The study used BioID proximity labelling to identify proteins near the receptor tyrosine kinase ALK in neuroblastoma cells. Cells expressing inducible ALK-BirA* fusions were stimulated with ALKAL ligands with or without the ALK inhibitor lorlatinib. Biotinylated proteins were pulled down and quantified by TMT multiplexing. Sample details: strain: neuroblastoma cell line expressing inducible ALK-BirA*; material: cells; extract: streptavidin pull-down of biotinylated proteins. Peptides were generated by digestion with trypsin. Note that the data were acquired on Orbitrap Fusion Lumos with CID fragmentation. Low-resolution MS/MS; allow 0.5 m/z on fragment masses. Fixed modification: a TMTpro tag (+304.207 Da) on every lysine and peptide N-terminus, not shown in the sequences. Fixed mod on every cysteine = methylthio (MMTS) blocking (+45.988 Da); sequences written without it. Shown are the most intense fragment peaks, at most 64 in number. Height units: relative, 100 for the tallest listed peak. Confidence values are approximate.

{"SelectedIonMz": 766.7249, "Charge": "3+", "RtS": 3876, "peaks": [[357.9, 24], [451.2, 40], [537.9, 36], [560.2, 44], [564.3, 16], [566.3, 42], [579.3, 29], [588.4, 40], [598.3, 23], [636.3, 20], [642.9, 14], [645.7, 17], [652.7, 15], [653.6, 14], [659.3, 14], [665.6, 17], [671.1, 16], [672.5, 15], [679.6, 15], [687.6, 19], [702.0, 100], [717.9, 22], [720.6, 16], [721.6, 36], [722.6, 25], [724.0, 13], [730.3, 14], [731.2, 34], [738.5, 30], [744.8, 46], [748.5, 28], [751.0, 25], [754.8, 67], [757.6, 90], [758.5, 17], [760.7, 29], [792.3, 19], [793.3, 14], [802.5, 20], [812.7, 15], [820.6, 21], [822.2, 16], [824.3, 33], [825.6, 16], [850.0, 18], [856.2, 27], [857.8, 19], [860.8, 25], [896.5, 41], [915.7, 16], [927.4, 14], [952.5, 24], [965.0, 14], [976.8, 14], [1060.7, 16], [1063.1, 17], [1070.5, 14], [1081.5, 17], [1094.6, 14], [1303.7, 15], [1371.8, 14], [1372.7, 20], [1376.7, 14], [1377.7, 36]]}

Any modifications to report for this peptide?
Nope.

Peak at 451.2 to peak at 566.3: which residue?
The gap is 115.1, which matches aspartate (D), residue mass 115.0.

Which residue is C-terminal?
Lysine [K].

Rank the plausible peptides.
1. TCTTVAFTQVNSEDK: firm

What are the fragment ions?
mz,ion
702.0,b10++
566.3,y2+
896.5,y5+
451.2,y1+
588.4,b8++
537.9,b7++
721.6,y10++
579.3,b8-H2O++
802.5,b12++
822.2,y12++
652.7,b9++
1303.7,b9+
927.4,b6+
1371.8,y9+

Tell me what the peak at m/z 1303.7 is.
m/z: 1303.7 | Ion: b9+ | Description: the first 9 residues (TCTTVAFTQ), charge 1+

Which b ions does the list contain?
b6, b7, b8, b9, b10 and b12.